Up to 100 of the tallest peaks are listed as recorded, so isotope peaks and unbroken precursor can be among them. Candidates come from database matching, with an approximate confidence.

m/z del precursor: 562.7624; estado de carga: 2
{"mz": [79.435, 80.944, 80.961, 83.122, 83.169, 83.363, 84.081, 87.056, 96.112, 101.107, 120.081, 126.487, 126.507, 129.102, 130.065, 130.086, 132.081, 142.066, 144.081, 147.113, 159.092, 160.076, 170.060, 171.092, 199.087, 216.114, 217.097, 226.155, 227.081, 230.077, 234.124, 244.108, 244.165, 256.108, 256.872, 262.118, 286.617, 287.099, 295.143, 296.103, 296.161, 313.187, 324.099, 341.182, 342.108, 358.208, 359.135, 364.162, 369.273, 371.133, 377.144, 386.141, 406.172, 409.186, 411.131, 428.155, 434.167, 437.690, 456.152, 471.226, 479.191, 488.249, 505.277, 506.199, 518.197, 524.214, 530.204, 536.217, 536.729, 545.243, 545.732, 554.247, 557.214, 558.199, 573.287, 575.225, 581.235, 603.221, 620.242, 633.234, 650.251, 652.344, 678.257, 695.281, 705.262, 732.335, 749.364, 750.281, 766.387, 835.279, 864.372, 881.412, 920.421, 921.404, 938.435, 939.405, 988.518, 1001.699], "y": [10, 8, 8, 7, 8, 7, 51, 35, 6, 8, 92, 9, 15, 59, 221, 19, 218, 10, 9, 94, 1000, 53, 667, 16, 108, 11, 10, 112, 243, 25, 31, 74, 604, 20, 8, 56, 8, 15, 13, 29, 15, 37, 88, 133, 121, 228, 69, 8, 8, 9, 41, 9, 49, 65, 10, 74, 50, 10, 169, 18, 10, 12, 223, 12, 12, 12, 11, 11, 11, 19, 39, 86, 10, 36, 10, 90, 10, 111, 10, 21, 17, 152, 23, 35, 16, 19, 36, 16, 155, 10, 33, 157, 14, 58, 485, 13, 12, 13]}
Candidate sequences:
1. WGDNFFNPK	confident
Backbone bonds with an ion: 8 of 8 | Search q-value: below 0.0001 | Taxon: Sordaria macrospora | Specificity: one end was not made by the enzyme
Fragment assignments:
147.113  y1 +K
244.165  y2 +P
358.208  y3 +N
505.277  y4 +F
652.344  y5 +F
766.387  y6 +N
881.412  y7 +D
938.435  y8 +G
244.108  b2 +WG
359.135  b3 +D
620.242  b5 +NF
129.102  y1-18
130.086  y1-17
226.155  y2-18
341.182  y3-17
488.249  y4-17
749.364  y6-17
920.421  y8-18
921.404  y8-17
456.152  b4-17
603.221  b5-17
750.281  b6-17
216.114  a2
554.247  precursor-17^2+
230.077  internal DN
234.124  internal NF-28
262.118  internal NF
287.099  internal GDN
295.143  internal FF
377.144  internal DNF
409.186  internal NFF
434.167  internal GDNF
524.214  internal DNFF
84.081  immonium K-17
87.056  immonium N
101.107  immonium K
120.081  immonium F
159.092  immonium W

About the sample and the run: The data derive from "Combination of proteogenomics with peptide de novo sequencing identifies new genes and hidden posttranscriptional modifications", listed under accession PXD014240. Species: Sordaria macrospora. Conditions of this sample: strain: R19027 (wild type); genotype: wild type; genome: PRJNA391581; material: mycelium; time: 7 days; medium: BMM liquid medium; method: trypsin digestion, pH 8. Proteolytic enzyme: trypsin.